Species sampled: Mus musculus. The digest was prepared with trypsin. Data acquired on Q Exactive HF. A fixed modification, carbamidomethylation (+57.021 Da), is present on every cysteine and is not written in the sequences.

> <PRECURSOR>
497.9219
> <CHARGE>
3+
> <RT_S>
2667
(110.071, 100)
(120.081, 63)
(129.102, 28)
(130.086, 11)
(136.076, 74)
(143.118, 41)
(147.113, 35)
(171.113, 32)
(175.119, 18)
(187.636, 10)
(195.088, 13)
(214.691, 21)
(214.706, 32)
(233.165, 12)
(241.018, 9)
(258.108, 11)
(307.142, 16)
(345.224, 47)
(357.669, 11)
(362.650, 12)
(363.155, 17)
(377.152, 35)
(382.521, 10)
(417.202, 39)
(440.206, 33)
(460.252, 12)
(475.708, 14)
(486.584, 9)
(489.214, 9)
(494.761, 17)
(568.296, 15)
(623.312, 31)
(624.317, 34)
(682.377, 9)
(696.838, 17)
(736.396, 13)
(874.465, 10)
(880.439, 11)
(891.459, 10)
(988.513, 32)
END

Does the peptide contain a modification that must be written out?
Modifications to report: none.

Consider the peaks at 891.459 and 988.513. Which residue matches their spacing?
The gap comes to 97.054. The residue that fits is proline (P), residue mass 97.053.

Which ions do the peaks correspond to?
120.081: imm F
143.118: a2
147.113: y1
171.113: b2
988.513: y8
129.102: y1-18
494.761: y8(2+)
696.838: y12(2+)
307.142: y2
568.296: y9(2+)
130.086: y1-17
258.108: int AGE
891.459: y7
682.377: int PDKEVI

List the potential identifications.
- VAGEFPDKEVICK | very strong

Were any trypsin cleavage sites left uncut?
1, C-terminal to K8.

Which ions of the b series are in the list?
b2.

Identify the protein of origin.
Pseudouridylate synthase RPUSD2 (Rpusd2, Q149F1), residues 323 to 335.

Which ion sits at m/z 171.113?
The signal at m/z 171.113 corresponds to b2, namely the first 2 residues (VA), charge 1+.